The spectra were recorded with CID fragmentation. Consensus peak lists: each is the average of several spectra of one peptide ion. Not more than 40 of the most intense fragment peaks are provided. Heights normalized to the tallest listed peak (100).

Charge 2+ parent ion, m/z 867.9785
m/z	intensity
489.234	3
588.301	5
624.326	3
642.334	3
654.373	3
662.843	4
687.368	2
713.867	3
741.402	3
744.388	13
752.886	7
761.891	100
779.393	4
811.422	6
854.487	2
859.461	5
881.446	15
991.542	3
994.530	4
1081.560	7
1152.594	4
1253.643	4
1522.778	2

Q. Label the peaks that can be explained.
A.
489.234: y4
588.301: y5
687.368: y6
744.388: y7
881.446: y8
994.530: y9
1081.560: y10
1152.594: y11
1253.643: y12
662.843: y13²⁺
1522.778: y15
761.891: y15²⁺
811.422: y16²⁺
654.373: b7
741.402: b8
854.487: b9
991.542: b10
752.886: y15-H2O²⁺

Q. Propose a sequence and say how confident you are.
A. LVPTATASLHGVVQADR, 0.99

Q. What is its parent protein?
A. DIMBOA UDP-glucosyltransferase BX9 (BX9, B4G072), residues 241 to 257.